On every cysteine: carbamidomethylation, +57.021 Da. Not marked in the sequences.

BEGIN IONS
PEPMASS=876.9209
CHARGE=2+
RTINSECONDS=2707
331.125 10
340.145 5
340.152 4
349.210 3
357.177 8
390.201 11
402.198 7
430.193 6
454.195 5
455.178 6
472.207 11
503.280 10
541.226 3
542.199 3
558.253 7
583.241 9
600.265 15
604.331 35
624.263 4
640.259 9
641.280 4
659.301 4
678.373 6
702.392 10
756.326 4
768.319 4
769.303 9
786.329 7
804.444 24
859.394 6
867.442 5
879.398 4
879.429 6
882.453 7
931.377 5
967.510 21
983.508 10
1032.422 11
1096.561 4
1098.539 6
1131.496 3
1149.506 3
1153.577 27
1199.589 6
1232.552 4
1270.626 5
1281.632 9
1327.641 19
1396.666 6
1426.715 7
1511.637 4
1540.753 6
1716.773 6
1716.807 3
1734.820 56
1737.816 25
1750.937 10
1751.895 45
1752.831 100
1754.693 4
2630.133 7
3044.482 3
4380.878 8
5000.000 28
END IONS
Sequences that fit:
- QDIDQGEYTVTINEK, 50%
- QDLDQGEYTVTINEK, 50%
The sequence fits with Ile and with Leu.
Assignments (best match): 390.201 -> y3, 503.280 -> y4, 604.331 -> y5, 804.444 -> y7, 967.510 -> y8, 1096.561 -> y9, 1153.577 -> y10, 1281.632 -> y11, 1396.666 -> y12, 357.177 -> b3, 472.207 -> b4, 600.265 -> b5, 786.329 -> b7, 1149.506 -> b10, 340.152 -> b3-NH3, 454.195 -> b4-H2O, 455.178 -> b4-NH3, 583.241 -> b5-NH3, 640.259 -> b6-NH3, 768.319 -> b7-H2O, 769.303 -> b7-NH3, 931.377 -> b8-H2O, 1032.422 -> b9-H2O, 1131.496 -> b10-H2O, 1232.552 -> b11-H2O, 1752.831 -> p

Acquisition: Sample origin: Adineta vaga. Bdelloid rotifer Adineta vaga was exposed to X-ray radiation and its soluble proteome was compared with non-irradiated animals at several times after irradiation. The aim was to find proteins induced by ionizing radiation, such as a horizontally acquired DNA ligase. Sample details: material: whole animal soluble protein extract. Protein digestion was performed with trypsin. The mass spectrometer was timsTOF Pro.